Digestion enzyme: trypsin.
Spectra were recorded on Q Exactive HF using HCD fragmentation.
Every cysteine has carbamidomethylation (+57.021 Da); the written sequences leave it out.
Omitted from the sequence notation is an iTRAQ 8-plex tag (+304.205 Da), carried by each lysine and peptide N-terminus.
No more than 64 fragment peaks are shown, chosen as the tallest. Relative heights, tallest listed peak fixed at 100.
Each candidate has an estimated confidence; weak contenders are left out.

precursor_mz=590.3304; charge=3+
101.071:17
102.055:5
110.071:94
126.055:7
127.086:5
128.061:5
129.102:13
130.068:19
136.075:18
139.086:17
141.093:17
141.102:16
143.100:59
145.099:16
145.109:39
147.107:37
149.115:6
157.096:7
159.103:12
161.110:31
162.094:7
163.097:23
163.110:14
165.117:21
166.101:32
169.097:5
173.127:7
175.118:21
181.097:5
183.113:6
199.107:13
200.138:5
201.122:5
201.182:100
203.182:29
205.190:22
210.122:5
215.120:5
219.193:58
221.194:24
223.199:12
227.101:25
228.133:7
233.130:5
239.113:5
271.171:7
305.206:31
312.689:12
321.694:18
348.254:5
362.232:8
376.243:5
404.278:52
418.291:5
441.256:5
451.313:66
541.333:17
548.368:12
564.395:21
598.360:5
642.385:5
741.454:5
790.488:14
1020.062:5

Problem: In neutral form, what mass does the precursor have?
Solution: 1767.969 Da, found by subtracting 1.00728 from the m/z and multiplying the difference by 3.

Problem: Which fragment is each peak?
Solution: {"y1 +K": 451.313, "y2 +I": 564.395, "y4 +PE": 790.488, "b1 +V": 404.278, "b2 +H": 541.333, "b2++": 271.171, "b3 +T": 642.385, "b3++": 321.694, "b4 +V": 741.454, "b3-H2O++": 312.689, "b6-H3PO4++": 441.256, "immonium E": 102.055, "immonium H": 110.071}

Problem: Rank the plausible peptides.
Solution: VHTVGT(ph)PEIK (near certain)

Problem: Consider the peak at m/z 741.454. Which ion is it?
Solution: mz=741.454; ion=b4; description=the first 4 residues (VHTV), charge 1+

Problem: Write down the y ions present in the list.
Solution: y1, y2 and y4.

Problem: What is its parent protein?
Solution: Protein slender lobes (sle, Q8INM3), residues 325 to 334.